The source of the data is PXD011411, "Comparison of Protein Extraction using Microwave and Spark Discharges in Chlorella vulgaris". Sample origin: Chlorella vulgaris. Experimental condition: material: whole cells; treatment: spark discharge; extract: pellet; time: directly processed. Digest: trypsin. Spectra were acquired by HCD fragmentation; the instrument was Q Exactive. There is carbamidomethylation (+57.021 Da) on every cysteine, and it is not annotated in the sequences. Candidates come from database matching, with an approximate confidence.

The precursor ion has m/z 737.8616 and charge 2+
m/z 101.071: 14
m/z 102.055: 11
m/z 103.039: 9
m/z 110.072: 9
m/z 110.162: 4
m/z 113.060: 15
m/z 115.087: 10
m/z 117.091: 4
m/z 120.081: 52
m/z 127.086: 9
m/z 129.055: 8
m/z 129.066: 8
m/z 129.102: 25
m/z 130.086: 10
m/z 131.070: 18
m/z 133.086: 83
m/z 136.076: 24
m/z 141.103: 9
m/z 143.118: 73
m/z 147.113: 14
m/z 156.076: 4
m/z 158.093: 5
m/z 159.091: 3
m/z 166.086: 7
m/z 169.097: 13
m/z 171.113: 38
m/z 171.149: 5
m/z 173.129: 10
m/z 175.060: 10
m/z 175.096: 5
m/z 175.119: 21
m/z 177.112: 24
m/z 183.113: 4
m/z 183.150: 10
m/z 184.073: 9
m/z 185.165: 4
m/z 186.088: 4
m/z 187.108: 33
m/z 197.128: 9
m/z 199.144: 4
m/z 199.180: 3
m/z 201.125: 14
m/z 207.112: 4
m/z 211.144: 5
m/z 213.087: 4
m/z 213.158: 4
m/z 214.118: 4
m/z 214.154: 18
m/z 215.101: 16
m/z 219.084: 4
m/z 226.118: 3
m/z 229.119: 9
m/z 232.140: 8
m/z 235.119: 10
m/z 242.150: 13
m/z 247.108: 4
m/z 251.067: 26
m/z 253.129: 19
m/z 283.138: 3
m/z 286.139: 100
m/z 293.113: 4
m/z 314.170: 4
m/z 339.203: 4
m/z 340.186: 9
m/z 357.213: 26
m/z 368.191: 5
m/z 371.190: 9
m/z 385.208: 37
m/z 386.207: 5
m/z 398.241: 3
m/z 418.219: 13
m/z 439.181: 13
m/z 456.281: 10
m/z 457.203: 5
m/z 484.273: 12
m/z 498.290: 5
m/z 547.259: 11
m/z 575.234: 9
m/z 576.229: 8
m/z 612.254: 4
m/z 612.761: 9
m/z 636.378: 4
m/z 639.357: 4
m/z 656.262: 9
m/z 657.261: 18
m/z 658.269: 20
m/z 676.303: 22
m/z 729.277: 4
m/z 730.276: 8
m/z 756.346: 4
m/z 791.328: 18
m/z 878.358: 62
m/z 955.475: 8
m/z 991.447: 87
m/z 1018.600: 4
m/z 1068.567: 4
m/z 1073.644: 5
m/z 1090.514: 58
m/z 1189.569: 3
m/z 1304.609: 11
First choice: GLDVVLSDEEWGR
Reliability: 99%
Also possible: nothing close
PTMs: none | Elemental formula: C64H99N17O23 | Monoisotopic mass: 1473.7100 Da | Backbone bonds with an ion: 11 of 12 | Precursor neutral mass: 1473.709 Da | Order taken from the database: G1-L2
Annotation:
| m/z | ion |
|---|---|
| 102.055 | E immonium |
| 143.118 | a2 |
| 158.093 | y1-NH3 |
| 159.091 | W immonium |
| 171.113 | b2 |
| 175.119 | y1 |
| 232.140 | y2 |
| 286.139 | b3 |
| 314.170 | int. DVV |
| 357.213 | a4 |
| 385.208 | b4 |
| 418.219 | y3 |
| 456.281 | a5 |
| 484.273 | b5 |
| 547.259 | y4 |
| 676.303 | y5 |
| 791.328 | y6 |
| 878.358 | y7 |
| 991.447 | y8 |
| 1090.514 | y9 |
| 1189.569 | y10 |
| 1304.609 | y11 |